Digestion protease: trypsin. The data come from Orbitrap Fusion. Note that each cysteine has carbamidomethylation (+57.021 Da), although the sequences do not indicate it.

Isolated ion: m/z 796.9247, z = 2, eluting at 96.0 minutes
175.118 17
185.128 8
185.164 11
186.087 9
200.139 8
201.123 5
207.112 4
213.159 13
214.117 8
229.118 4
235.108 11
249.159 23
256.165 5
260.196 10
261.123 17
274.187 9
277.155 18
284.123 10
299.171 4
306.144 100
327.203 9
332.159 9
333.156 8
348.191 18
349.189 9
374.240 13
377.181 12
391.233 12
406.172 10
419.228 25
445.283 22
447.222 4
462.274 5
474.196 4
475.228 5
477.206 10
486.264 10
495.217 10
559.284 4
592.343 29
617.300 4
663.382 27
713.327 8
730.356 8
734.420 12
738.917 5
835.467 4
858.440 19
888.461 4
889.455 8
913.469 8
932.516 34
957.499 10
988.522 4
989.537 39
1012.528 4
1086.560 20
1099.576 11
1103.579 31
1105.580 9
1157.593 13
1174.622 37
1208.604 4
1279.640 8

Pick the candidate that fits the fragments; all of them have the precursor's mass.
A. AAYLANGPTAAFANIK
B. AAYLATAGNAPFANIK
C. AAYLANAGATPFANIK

A
Matches among the b and y ions: 13 for A, 8 for B and 9 for C.

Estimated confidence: 99%
Fragment matches:
mz,ion
185.128,int LA
186.087,int AN
207.112,int AY-CO
235.108,int AY
249.159,int YL-CO
260.196,y2
277.155,int YL
299.171,int LAN
306.144,b3
333.156,int FAN
348.191,int AYL
374.240,y3
391.233,a4
419.228,b4
445.283,y4
486.264,y10-H2O^2+
559.284,int PTAAFA
592.343,y5
663.382,y6
734.420,y7
835.467,y8
932.516,y9
989.537,y10
1086.560,y11-NH3
1103.579,y11
1157.593,y12-NH3
1174.622,y12